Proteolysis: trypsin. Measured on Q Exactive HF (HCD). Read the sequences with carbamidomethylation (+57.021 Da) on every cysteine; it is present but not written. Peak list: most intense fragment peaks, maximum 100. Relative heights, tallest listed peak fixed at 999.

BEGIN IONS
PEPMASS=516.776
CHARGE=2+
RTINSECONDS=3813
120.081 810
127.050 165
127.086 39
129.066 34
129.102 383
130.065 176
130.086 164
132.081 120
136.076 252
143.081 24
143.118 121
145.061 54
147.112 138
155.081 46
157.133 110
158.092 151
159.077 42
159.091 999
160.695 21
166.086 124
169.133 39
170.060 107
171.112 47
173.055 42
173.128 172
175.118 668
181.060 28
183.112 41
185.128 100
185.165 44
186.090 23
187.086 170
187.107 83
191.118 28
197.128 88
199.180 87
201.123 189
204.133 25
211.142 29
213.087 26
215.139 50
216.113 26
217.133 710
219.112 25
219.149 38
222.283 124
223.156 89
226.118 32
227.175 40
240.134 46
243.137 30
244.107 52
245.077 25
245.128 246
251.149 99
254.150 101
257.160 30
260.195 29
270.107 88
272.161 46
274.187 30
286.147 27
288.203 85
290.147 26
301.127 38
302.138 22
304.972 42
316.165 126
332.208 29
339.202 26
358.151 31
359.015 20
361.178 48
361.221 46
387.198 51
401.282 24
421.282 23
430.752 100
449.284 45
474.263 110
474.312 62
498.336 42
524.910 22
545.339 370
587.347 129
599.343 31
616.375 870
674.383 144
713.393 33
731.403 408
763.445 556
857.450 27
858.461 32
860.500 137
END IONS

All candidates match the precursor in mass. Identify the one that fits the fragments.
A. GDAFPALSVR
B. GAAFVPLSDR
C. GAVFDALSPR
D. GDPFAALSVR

D, sequence GDPFAALSVR.

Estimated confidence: 99%
Identified fragments: 616.375 = y6; 120.081 = Imm-F; 175.118 = y1; 763.445 = y7; 545.339 = y5; 158.092 = y1-NH3; 860.500 = y8; 316.165 = int(PFA); 254.150 = int(ALS-H2O); 430.752 = y8(2+); 270.107 = b3; 145.061 = a2; 387.198 = int(PFAA); 361.221 = y3; 272.161 = int(ALS); 173.055 = b2; 599.343 = y6-NH3; 257.160 = y2-NH3; 274.187 = y2; 290.147 = int(FAA)